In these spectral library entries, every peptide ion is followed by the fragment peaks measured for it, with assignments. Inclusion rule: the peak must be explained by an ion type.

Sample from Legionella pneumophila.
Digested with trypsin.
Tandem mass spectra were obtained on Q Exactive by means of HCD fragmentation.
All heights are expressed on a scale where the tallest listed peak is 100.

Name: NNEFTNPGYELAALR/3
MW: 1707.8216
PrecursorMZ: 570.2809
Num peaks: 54
102.055 9 immonium E
120.081 17 immonium F
127.087 2 int. PG-CO
136.076 100 immonium Y
155.081 13 int. PG
157.133 15 int. LA-CO
158.092 2 y1-NH3
175.119 24 y1
185.128 13 int. LA
212.066 15 b2-NH3
212.103 4 int. NP
216.098 2 int. TN
229.093 23 b2
231.113 1 int. FT-H2O
244.092 2 int. NE
249.123 4 int. FT
256.165 10 int. LAA
265.118 6 int. YE-CO
269.124 1 int. NPG
271.176 5 y2-NH3
277.118 2 int. EF
288.203 13 y2
293.113 12 int. YE
318.145 8 int. PGY
341.108 7 b3-NH3
345.155 2 int. FTN-H2O
358.135 22 b3
359.240 29 y3
363.166 4 int. FTN
391.161 2 int. NEF
413.250 2 y4-NH3
430.277 77 y4
447.187 13 int. PGYE
488.178 3 b4-NH3
495.274 14 y9 2+
505.204 9 b4
543.361 76 y5
560.271 2 int. PGYEL
588.241 8 b5-H2O
606.252 7 b5
654.393 12 y6-H2O
672.404 77 y6
702.283 9 b6-H2O
703.267 4 b6-NH3
720.295 21 b6
817.456 3 y7-H2O
835.467 42 y7
856.358 4 b8-H2O
857.341 13 b8-NH3
874.368 14 b8
874.477 5 y8-H2O
892.488 24 y8
971.532 2 y9-H2O
989.541 16 y9
Estimated probability: 99%

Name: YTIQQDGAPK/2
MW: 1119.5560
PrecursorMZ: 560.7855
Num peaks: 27
101.071 8 immonium Q
129.102 12 y1-H2O
136.076 100 immonium Y
147.113 10 y1
187.144 27 int. TI-CO
197.128 3 int. TI-H2O
215.139 7 int. TI
226.155 11 y2-H2O
237.123 67 a2
242.150 16 int. IQ
244.165 55 y2
247.108 37 b2-H2O
257.124 3 int. QQ
265.118 48 b2
360.191 16 b3-H2O
372.151 9 int. QQD
372.224 27 y4
428.730 3 y8 2+
487.251 17 y5
597.299 7 y6-H2O
598.282 15 y6-NH3
615.310 41 y6
725.358 12 y7-H2O
726.341 38 y7-NH3
743.369 54 y7
856.452 71 y8
957.501 24 y9
Estimated probability: 99%

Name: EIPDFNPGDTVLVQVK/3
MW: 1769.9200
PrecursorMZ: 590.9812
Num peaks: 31
101.071 8 immonium Q
102.055 4 a1
120.081 26 immonium F
129.102 6 y1-H2O
130.086 4 y1-NH3
147.113 8 y1
215.139 100 a2
225.123 23 b2-H2O
243.134 17 b2
246.181 11 y2
269.124 3 int. NPG
270.108 16 int. PGD
341.218 16 int. LVQ
356.229 7 y3-H2O
357.213 10 y3-NH3
360.155 14 int. PDF
371.156 5 int. PGDT
374.239 13 y3
473.308 25 y4
474.198 41 int. PDFN
519.303 6 y10-H2O 2+
528.308 12 y10 2+
586.392 65 y5
628.273 3 int. PDFNPG
685.461 17 y6
716.325 5 b6
786.508 11 y7
901.534 7 y8
958.557 8 y9
1037.597 6 y10-H2O
1055.609 18 y10
Estimated probability: 99%

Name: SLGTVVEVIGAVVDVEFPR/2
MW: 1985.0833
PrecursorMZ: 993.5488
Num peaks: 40
102.055 5 immonium E
120.081 69 immonium F
173.128 15 a2
175.119 12 y1
183.112 5 b2-H2O
199.144 5 int. VV
201.123 18 b2
228.134 7 int. GAV
229.118 6 int. VE
240.134 7 b3-H2O
242.150 6 int. IGA
258.144 6 b3
272.172 16 y2
277.118 17 int. EF
328.187 5 int. VVE
341.182 17 b4-H2O
357.213 5 int. GTVV
359.193 12 b4
399.222 4 int. EVIG
419.240 19 y3
440.250 27 b5-H2O
458.260 4 b5
539.319 16 b6-H2O
548.283 5 y4
557.328 4 b6
647.350 24 y5
668.362 18 b7-H2O
686.373 4 b7
762.378 12 y6
767.430 5 b8-H2O
861.447 25 y7
960.515 22 y8
1031.553 19 y9
1088.574 100 y10
1201.658 71 y11
1300.720 25 y12
1411.762 4 y13-H2O
1429.767 30 y13
1528.836 27 y14
1627.905 4 y15
Estimated probability: 99%

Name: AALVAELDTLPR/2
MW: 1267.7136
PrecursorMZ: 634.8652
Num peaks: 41
115.087 5 a2
143.081 14 b2
143.118 4 int. VA-CO
157.134 2 int. AL-CO
171.113 6 int. VA
173.092 1 int. AE-CO
175.119 4 y1
183.149 2 int. LP-CO
185.128 3 int. AL
185.165 15 int. LV-CO
197.128 3 int. TL-H2O
201.087 2 int. AE
211.144 18 int. LP
213.160 7 int. LV
215.139 3 int. TL
228.171 1 a3
243.134 2 int. EL
255.145 5 y2-NH3
256.165 63 b3
272.171 19 y2
284.197 6 int. ALV
300.155 3 int. VAE
312.192 1 int. TLP
314.171 1 int. AEL
327.239 10 a4
355.234 13 b4
385.255 6 y3
398.275 2 a5
413.239 2 int. LVAE
426.271 3 b5
486.303 30 y4
527.319 1 a6
555.313 3 b6
601.330 21 y5
714.415 27 y6
825.446 3 y7-H2O
843.457 35 y7
896.483 3 y8-H2O
914.494 100 y8
1013.562 36 y9
1126.647 4 y10
Estimated probability: 99%

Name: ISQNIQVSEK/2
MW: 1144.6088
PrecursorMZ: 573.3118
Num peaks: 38
101.071 53 immonium Q
129.102 22 y1-H2O
130.086 15 y1-NH3
147.113 32 y1
173.128 43 a2
183.113 11 b2-H2O
198.087 8 int. SQ-H2O
200.139 7 int. NI-CO
201.123 38 b2
216.098 37 int. SQ
228.134 8 int. NI
242.150 5 int. IQ
243.109 9 int. QN
258.145 7 y2-H2O
276.155 8 y2
311.171 20 b3-H2O
330.141 8 int. SQN
356.193 15 int. QNI
363.187 63 y3
415.229 5 a4
426.198 10 b4-NH3
443.224 18 b4
462.256 47 y4
464.248 29 y8-H2O 2+
508.256 7 y9-NH3 2+
538.299 5 b5-H2O
539.282 5 b5-NH3
556.308 6 b5
590.314 55 y5
703.398 43 y6
800.415 9 y7-NH3
817.441 100 y7
927.488 6 y8-H2O
928.473 29 y8-NH3
945.499 33 y8
1014.522 13 y9-H2O
1015.504 14 y9-NH3
1032.531 98 y9
Estimated probability: 99%